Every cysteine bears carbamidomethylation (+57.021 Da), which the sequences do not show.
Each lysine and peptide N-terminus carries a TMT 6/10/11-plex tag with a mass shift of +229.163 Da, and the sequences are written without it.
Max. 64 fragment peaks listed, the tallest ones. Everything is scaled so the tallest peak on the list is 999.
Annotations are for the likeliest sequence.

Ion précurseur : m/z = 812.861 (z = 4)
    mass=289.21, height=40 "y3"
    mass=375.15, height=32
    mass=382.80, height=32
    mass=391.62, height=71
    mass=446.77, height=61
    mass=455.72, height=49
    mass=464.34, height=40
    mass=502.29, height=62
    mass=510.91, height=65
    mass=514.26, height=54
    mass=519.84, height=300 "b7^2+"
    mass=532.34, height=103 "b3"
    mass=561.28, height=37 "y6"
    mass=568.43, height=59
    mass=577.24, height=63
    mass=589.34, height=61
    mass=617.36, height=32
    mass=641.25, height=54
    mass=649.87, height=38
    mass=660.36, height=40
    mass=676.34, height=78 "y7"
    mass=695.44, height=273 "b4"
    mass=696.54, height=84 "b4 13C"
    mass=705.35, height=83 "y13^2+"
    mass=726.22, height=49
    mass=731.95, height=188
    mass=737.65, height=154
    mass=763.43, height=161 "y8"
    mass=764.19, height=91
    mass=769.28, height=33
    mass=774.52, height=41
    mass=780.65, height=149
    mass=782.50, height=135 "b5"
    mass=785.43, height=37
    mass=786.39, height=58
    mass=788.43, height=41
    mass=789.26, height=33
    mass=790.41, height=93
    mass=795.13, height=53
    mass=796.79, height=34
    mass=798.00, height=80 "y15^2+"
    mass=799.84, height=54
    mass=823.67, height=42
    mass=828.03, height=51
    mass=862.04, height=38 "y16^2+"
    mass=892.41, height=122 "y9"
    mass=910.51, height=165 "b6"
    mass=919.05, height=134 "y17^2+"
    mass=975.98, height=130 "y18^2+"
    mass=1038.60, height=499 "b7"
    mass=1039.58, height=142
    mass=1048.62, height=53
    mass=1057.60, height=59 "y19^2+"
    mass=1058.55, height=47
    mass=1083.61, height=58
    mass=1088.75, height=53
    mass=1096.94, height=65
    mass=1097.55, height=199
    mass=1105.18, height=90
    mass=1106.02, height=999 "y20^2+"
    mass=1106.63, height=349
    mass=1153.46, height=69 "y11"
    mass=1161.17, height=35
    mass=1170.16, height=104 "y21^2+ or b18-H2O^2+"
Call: QSSYSQQPYNNQGQQQNM(ox)ESS(fo)GSQGGR
Certainty: 45%
Other candidates: QSSYSQQPYNNQGQQQNM(ox)ESSGS(fo)QGGR [35%]; QSSYSQQPYNNQGQQQNM(ox)ES(fo)SGSQGGR [5%]
From protein: TATA-binding protein-associated factor 2N (TAF15, Q92804)

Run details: The sample was sourced from Homo sapiens. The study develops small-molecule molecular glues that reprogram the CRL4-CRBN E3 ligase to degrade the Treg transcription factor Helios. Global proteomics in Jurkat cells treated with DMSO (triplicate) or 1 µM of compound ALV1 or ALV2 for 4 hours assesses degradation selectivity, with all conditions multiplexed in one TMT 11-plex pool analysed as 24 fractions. Sample details: run type: fraction series; strain: Jurkat; material: cells; health: T-cell acute lymphoblastic leukemia cell line; time: 4 hours; tmt channels: vehicle (DMSO) x3, ALV1 1 µM, ALV2 1 µM; fraction: 22. For digestion, trypsin was used. The instrument in this experiment was Orbitrap Fusion Lumos; ions were fragmented by CID. Fragment tolerance: 0.5 m/z.